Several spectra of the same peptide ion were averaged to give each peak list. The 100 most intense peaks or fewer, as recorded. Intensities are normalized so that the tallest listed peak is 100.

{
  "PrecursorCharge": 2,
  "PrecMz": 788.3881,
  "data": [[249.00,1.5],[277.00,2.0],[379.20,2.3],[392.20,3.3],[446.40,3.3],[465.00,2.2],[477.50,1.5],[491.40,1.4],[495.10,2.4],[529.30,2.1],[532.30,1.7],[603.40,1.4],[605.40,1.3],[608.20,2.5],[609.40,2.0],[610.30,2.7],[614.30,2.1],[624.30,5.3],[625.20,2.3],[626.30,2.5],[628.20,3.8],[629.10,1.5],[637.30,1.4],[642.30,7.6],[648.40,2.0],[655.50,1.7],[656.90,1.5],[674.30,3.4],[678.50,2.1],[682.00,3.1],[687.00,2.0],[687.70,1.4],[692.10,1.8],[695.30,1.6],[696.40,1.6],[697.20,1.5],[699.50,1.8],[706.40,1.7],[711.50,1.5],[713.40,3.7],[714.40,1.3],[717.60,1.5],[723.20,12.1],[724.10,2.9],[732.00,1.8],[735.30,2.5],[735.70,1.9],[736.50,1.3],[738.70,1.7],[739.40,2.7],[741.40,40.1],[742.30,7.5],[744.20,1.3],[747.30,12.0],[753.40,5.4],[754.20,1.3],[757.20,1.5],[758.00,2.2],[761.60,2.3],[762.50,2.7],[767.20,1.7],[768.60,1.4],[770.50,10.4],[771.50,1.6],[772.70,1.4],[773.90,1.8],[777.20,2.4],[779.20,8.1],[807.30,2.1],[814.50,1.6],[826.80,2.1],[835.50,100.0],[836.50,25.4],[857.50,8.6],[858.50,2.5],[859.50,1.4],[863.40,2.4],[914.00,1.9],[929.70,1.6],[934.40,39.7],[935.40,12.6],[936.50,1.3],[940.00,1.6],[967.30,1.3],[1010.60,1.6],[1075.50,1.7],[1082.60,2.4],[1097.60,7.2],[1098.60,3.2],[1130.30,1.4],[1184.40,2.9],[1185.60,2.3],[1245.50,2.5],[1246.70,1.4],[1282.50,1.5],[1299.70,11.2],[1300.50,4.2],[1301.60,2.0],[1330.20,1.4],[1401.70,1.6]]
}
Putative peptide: YIDSYVPEYSIAR - very high, 99%
Chemical formula: C73H106N16O23 | Theoretical neutral mass: 1574.7617 Da | Explained intensity: 60% | Protein match: Probable cyclin-dependent kinase 9 (cdk9, Q96WV9) | Protein positions: 538-550
What each peak is:
b(3)	392.20
y(4)	446.40
y(5)	609.40
a(5)	614.30
b(5)-H2O	624.30
b(5)-H2O isotope	625.20
b(5)	642.30
a(6)	713.40
b(6)	741.40
b(6) isotope	742.30
precursor-H2O++	779.20
y(7)	835.50
y(7) isotope	836.50
y(8)	934.40
y(8) isotope	935.40
y(9)	1097.60
y(9) isotope	1098.60
y(11)	1299.70
y(11) isotope	1300.50

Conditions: Species sampled: Schizosaccharomyces pombe. Fragmentation was done with CID. Fragments were measured at unit resolution, so match them within 0.5 m/z.